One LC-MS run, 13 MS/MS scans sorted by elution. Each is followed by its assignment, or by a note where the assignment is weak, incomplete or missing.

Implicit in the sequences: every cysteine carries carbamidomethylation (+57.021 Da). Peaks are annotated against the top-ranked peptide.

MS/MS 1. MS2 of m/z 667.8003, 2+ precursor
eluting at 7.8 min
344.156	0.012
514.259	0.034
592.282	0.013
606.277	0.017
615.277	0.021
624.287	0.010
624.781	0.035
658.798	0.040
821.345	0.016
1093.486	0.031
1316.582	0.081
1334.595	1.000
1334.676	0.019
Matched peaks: y5 615.28; y12^2+ 624.29; b7 606.28; prec-18^2+ 658.80; prec 1334.60
Top candidate: STASTASNEHSSR (prob. 75%)

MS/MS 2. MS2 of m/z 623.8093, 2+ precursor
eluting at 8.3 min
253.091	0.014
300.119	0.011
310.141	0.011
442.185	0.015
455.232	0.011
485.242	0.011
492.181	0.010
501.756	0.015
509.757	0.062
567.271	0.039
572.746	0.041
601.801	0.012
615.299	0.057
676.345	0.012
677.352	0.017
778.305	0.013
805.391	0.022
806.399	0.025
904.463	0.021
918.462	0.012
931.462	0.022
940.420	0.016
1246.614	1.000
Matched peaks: none
Top candidate: unidentified

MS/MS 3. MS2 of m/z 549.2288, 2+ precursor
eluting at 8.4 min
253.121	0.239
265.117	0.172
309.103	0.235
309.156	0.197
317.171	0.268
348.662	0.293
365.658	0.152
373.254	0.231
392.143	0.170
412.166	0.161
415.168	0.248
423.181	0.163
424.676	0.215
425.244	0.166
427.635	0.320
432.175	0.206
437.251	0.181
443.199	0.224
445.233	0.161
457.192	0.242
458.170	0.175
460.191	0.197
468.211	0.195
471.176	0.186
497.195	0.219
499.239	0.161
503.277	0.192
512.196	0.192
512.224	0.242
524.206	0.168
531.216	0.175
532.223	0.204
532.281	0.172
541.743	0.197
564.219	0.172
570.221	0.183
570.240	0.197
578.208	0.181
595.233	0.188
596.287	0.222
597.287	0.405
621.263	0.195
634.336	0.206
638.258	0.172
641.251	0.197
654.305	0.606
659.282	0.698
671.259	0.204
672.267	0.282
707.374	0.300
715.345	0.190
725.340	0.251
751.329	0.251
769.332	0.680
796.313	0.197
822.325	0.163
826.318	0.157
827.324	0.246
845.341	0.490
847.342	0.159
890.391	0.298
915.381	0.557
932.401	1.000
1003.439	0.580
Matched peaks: none
Top candidate: no reliable match

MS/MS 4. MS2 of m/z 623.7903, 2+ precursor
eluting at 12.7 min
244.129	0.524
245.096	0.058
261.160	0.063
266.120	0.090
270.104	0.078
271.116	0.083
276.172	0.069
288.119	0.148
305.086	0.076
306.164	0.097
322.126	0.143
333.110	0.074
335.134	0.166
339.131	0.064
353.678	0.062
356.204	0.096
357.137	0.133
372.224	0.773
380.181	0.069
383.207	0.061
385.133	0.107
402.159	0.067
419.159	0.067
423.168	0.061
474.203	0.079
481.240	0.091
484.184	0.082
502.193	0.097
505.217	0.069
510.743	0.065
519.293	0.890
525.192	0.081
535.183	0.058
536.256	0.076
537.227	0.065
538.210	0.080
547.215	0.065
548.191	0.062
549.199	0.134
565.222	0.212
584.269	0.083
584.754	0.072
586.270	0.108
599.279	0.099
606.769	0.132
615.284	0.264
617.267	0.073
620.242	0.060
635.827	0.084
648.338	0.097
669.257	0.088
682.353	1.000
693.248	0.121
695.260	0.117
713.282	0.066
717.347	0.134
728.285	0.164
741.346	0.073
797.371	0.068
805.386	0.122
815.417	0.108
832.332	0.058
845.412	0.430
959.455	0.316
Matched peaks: none
Top candidate: unassigned

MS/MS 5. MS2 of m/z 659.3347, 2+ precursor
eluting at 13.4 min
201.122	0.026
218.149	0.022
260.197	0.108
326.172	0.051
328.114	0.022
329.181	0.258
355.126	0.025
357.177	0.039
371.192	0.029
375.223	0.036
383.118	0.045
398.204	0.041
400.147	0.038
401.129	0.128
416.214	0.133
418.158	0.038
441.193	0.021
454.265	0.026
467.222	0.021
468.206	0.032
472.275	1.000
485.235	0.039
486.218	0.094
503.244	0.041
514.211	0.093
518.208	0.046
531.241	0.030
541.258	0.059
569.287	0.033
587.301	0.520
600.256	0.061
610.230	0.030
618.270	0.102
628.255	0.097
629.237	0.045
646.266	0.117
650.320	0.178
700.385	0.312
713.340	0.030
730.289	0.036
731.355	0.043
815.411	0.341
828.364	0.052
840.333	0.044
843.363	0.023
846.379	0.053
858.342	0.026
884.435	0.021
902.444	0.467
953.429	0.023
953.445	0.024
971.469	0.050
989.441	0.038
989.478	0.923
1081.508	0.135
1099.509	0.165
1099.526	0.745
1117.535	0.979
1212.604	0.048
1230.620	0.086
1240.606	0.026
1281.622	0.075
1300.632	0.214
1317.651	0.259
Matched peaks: y8 902.44; y9 989.48; y10 1117.54; y11 1230.62; b2 201.12; b3 329.18; b4 416.21; y8-18 884.44; y9-18 971.47; y10-18 1099.53; y11-18 1212.60; b4-18 398.20; prec-18^2+ 650.32; prec 1317.65
Top candidate: SIQSGTFSTVYK (prob. 55%)

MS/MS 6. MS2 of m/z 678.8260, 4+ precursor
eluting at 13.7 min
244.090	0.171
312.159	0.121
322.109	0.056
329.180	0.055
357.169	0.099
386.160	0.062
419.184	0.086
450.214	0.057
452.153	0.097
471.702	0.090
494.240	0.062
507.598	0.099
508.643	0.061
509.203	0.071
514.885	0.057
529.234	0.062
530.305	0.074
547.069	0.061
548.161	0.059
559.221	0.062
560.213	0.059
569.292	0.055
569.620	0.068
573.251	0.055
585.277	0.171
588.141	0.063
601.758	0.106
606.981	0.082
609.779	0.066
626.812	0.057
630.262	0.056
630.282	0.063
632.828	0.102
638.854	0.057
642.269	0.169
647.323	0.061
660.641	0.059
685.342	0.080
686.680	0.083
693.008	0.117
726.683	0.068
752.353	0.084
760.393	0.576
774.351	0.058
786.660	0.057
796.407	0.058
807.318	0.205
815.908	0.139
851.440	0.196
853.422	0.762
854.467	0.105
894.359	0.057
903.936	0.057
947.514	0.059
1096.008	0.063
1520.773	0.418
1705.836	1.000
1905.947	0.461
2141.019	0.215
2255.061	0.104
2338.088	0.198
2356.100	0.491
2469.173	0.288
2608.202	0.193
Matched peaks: none
Top candidate: no confident match

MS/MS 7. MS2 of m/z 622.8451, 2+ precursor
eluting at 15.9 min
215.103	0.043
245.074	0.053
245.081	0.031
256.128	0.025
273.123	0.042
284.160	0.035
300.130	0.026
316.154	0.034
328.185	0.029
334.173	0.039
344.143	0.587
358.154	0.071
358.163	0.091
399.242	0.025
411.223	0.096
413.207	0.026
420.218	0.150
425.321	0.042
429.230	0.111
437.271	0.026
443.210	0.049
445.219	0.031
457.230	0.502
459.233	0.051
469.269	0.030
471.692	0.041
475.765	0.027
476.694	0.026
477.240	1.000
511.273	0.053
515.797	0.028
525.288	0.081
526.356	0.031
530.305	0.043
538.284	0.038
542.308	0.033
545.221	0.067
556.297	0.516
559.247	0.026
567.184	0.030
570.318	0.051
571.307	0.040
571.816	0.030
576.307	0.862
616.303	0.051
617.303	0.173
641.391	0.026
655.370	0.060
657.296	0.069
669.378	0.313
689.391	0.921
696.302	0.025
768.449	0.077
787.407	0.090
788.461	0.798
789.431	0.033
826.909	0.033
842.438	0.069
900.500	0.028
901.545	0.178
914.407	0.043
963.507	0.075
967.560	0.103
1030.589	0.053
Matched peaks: none
Top candidate: no peptide assigned

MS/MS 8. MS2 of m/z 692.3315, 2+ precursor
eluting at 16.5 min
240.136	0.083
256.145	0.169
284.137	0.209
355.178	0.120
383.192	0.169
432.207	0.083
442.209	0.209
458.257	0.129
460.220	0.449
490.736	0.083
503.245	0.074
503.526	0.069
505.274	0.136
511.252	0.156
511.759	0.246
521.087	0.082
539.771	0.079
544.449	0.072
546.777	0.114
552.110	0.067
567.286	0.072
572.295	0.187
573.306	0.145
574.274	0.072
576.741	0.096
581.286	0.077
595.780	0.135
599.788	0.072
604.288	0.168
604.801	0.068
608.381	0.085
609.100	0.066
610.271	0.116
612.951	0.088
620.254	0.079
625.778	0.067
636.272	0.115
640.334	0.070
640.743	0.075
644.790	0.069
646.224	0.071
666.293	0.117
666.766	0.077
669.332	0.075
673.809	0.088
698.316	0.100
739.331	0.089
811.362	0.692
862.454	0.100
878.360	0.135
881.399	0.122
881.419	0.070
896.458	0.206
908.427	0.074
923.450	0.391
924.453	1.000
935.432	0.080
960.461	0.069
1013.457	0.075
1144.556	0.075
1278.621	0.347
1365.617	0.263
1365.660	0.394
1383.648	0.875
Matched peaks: none
Top candidate: unidentified

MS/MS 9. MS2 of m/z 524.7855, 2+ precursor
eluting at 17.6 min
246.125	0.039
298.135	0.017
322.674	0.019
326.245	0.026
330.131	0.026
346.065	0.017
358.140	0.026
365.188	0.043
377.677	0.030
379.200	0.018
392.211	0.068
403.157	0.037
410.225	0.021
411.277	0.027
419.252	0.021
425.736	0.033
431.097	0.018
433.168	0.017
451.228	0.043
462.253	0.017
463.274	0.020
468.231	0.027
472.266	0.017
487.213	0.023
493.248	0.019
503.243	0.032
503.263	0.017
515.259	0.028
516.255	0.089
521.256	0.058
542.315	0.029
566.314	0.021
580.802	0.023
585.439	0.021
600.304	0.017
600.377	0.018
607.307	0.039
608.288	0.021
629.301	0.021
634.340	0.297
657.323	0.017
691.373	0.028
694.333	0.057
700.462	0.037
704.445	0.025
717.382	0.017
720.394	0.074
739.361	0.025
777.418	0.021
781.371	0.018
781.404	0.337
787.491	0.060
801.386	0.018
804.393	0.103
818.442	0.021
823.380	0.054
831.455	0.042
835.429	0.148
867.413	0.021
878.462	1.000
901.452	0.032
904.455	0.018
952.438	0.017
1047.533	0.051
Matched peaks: none
Top candidate: unidentified

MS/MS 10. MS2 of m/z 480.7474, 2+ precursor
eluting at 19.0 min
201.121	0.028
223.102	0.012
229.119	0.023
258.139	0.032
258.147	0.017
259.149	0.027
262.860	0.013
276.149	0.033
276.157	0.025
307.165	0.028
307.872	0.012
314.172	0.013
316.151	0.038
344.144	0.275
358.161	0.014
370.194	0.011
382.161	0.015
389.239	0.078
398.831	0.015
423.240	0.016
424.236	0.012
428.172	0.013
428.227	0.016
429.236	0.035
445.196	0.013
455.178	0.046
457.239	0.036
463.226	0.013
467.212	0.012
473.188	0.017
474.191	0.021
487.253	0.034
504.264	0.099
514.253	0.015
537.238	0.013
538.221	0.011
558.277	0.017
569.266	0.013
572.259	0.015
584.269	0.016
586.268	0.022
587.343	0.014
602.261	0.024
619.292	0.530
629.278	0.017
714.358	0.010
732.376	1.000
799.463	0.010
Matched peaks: y2 276.16; y3 389.24; y4 504.26; y5 619.29; y6 732.38; y7^2+ 423.24; b2 229.12; b5 572.26; y2-18 258.15; y5-17 602.26; y6-18 714.36; a2 201.12; int LDD 344.14; int DLE 358.16; int DDLE 473.19
Top candidate: DLLDDLEK (prob. 95%)
Theoretical neutral mass: 959.4811 Da
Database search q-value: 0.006

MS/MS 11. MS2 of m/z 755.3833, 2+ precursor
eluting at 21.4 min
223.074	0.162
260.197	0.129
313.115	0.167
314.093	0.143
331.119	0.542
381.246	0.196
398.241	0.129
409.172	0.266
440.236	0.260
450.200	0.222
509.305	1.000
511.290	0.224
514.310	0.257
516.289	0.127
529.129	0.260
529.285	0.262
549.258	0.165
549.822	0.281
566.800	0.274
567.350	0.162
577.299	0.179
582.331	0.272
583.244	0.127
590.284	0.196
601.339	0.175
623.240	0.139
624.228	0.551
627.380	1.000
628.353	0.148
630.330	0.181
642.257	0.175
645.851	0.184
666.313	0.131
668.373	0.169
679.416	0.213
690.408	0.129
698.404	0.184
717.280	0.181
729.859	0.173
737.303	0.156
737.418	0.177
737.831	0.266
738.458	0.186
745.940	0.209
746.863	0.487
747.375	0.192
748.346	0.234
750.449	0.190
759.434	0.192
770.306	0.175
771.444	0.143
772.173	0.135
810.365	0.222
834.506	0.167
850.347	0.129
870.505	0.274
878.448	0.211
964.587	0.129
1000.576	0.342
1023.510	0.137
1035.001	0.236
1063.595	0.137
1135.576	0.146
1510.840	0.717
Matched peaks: none
Top candidate: not identified

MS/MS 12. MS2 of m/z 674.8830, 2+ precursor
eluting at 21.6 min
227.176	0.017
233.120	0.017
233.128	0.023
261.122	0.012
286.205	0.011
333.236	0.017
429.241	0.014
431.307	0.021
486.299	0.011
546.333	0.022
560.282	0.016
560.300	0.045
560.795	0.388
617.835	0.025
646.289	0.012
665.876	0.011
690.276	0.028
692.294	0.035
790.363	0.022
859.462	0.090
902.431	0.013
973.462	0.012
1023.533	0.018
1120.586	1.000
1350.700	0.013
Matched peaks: none
Top candidate: no confident match

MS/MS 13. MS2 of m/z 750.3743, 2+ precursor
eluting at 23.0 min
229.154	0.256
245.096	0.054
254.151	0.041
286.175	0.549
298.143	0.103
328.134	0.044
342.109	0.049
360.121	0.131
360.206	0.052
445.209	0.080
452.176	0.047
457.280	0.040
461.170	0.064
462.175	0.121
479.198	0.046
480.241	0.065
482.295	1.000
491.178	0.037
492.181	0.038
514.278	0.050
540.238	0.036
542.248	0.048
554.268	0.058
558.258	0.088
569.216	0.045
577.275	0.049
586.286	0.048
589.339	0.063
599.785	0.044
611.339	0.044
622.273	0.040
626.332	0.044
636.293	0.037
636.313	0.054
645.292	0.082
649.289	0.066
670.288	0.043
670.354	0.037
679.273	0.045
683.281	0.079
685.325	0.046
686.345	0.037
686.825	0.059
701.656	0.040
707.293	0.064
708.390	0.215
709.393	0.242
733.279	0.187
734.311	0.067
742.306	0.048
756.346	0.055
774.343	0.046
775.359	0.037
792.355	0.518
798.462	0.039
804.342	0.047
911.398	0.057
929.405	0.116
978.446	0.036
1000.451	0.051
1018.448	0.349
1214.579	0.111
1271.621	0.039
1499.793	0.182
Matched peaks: none
Top candidate: not identified

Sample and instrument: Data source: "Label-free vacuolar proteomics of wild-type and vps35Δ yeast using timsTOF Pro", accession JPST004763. Organism of origin: Saccharomyces cerevisiae. Vacuoles were isolated from wild-type and vps35 deletion Saccharomyces cerevisiae grown to stationary phase and analysed by label-free proteomics. The aim was to identify retromer cargoes that accumulate in vacuoles when the retromer subunit Vps35 is missing. Sample conditions: strain: BY4741; material: isolated vacuoles; genotype: wild type; time: stationary phase. The digest was prepared with trypsin. The peptides were measured on timsTOF Pro.